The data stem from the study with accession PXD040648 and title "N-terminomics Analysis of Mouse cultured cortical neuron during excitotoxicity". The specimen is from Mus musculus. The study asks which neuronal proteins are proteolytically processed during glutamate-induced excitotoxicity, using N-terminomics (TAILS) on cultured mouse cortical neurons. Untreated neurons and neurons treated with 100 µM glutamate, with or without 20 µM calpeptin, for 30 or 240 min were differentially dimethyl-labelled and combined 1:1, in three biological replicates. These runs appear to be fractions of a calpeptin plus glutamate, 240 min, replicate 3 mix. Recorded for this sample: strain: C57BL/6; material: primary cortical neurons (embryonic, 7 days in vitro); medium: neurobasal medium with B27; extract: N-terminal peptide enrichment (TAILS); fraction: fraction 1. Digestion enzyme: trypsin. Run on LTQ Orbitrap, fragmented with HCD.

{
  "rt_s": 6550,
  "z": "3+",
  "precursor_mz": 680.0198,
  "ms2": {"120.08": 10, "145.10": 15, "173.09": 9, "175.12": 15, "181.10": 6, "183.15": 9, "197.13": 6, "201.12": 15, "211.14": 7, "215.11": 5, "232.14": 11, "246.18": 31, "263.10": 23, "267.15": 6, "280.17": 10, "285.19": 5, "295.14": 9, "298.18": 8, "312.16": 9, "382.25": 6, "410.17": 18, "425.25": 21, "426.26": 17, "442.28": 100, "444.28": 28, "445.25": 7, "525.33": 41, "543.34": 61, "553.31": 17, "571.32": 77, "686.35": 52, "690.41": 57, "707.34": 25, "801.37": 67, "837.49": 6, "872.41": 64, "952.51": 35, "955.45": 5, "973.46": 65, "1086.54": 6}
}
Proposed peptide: (+32.06)-VNPTVFFDITADDEPLGR - 0.90
Mods: a deuterated dimethyl label on the N-terminus; Calculated mass: 2037.0357 Da; Mass error: +0.9 ppm; Intensity explained: 97%; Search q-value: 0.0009; Source protein: Peptidyl-prolyl cis-trans isomerase A (Ppia, P17742); Location: 2-19
Fragment ions:
imm F 120.08
int. TA-CO 145.10
int. TA 173.09
y1+ 175.12
int. PL-CO 183.15
int. TV 201.12
int. PL 211.14
y2-NH3+ 215.11
y2+ 232.14
b2+ 246.18
int. FD 263.10
int. FF-CO 267.15
int. PTV-H2O 280.17
int. FF 295.14
int. PTV 298.18
int. FFD 410.17
y4-NH3+ 425.25
b4-H2O+ 426.26
y4+ 442.28
b4+ 444.28
int. PTVF 445.25
b5-H2O+ 525.33
b5+ 543.34
y5-H2O+ 553.31
y5+ 571.32
y6+ 686.35
b6+ 690.41
int. PTVFFD 707.34
y7+ 801.37
b7+ 837.49
y8+ 872.41
b8+ 952.51
y9-H2O+ 955.45
y9+ 973.46
y10+ 1086.54